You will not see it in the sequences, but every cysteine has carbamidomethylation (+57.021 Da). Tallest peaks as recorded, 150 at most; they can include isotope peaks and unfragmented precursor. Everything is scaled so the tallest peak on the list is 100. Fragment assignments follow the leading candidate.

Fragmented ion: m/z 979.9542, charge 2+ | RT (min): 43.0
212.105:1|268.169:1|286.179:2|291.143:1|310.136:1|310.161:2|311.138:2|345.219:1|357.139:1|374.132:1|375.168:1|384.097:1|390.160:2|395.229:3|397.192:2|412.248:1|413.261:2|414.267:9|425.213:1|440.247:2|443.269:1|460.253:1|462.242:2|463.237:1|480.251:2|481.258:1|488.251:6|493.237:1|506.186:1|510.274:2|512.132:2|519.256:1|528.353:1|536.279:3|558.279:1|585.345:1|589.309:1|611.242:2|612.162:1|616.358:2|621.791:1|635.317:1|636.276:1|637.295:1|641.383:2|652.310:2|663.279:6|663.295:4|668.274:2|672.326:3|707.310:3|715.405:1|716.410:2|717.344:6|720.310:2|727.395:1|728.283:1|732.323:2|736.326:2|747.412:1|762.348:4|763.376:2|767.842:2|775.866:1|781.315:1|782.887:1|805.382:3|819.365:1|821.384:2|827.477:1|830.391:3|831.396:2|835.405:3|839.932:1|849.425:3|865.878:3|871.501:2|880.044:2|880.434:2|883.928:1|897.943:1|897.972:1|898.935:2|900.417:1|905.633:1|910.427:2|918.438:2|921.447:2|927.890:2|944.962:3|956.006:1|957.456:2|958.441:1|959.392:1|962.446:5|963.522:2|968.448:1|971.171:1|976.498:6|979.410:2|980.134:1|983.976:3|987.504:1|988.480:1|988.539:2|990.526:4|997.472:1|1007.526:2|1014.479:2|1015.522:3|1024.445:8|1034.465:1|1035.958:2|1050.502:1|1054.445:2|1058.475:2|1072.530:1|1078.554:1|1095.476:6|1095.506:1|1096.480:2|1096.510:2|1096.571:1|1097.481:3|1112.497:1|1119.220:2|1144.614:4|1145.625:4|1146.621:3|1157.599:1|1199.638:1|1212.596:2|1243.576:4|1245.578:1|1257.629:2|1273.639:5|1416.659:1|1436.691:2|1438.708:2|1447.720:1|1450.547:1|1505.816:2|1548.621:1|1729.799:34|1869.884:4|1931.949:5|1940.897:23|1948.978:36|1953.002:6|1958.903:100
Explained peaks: {"663.295": "y5", "762.348": "y6 +V", "1024.445": "y8 +DF", "1095.476": "y9 +A", "621.791": "y10++ +F", "1729.799": "y15", "440.247": "b4", "717.344": "b7 +GGY", "1050.502": "b10 +FAD", "212.105": "b2-H2O", "310.136": "b3-NH3", "480.251": "b5-NH3", "536.279": "b6-H2O", "918.438": "b9-NH3", "1958.903": "p", "481.258": "b5-NH3 M+1", "1096.480": "y9 M+1"}
Proposed peptide: QTPIGGYFADFVCEQAR
Estimated confidence: 0.99
Other contenders: -
Mods: only the fixed ones | Backbone bonds with an ion: 8 of 16 | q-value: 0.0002 | Source protein: Very-short-patch-repair endonuclease (CCNA_00426, A0A0H3C4M6) | Location: 38-54 | Organism: Caulobacter vibrioides | Residues whose order the peaks leave open: Q1-T2, P3-I4, G5-Y7, C13-R17

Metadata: Material from Caulobacter vibrioides NA1000 was analysed. The sample: strain: NA1000; material: whole cells. For digestion, trypsin was used. The mass spectrometer was timsTOF Pro.